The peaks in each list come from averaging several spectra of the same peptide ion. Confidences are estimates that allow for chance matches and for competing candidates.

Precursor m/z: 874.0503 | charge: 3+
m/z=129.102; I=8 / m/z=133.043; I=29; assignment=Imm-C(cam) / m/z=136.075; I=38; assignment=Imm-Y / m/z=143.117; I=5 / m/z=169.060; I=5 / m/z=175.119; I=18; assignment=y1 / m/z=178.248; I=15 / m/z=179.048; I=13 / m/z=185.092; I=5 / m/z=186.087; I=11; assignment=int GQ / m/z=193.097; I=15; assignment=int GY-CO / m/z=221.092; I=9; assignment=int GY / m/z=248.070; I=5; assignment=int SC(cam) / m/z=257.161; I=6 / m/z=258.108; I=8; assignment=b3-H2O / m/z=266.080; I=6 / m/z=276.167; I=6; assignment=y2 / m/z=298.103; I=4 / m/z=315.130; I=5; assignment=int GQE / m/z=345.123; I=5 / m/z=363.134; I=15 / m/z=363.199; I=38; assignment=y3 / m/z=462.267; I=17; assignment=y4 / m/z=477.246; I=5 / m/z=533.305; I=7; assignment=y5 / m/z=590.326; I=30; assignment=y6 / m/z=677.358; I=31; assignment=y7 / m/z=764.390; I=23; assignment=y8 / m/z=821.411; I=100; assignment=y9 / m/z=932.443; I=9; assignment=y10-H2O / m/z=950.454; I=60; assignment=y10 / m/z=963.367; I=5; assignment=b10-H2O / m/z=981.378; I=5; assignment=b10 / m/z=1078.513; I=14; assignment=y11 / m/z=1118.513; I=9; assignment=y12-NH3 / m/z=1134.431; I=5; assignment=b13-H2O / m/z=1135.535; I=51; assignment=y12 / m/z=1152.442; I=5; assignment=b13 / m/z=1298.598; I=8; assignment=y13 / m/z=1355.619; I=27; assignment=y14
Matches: {"TSSC(cam)GTGC(cam)GIGGGIGYGQEGSSGAVSTR": 0.99}
Formula: C102H166N34O43S2
Backbone bonds with an ion: 16 of 27
Residues the ladder does not order: T1-I10

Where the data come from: The sample material stems from Homo sapiens. Fragmentation: HCD.